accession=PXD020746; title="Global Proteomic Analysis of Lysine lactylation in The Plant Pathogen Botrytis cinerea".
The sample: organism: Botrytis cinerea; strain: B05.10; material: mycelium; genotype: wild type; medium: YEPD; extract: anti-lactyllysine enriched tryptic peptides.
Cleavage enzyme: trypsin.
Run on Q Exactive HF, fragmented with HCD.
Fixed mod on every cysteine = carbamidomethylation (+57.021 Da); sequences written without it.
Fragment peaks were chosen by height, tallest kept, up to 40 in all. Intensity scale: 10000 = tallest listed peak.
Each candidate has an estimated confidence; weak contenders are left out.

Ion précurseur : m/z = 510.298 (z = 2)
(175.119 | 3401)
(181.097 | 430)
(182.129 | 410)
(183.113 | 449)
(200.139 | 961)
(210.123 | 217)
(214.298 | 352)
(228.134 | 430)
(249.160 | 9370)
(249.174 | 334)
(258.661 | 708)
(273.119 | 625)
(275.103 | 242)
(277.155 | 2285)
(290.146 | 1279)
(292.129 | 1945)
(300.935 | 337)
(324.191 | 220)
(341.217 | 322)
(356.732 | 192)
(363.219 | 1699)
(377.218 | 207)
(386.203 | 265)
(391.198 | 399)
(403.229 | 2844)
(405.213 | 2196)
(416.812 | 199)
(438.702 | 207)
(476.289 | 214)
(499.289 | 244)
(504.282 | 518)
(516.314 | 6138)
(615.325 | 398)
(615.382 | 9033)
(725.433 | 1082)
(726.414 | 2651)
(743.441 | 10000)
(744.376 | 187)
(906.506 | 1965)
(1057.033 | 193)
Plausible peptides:
  LYQVIIDR [very high, 99%]
Mods: none
Formula: C47H78N12O13
Calculated mass: 1018.5811 Da
Cleavages seen: 7 of 7
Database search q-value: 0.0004
Precursor neutral mass: 1018.581 Da
Fragment matches: y1 = 175.119, internal QV-CO = 200.139, internal QV = 228.134, a2 = 249.160, y4^2 = 258.661, y2-NH3 = 273.119, b2 = 277.155, y2 = 290.146, internal YQ = 292.129, internal QVI = 341.217, y6-H2O^2 = 363.219, a3 = 377.218, y3-NH3 = 386.203, internal YQV = 391.198, y3 = 403.229, b3 = 405.213, a4 = 476.289, y4-NH3 = 499.289, b4 = 504.282, y4 = 516.314, y5 = 615.382, y6-H2O = 725.433, y6-NH3 = 726.414, y6 = 743.441, y7 = 906.506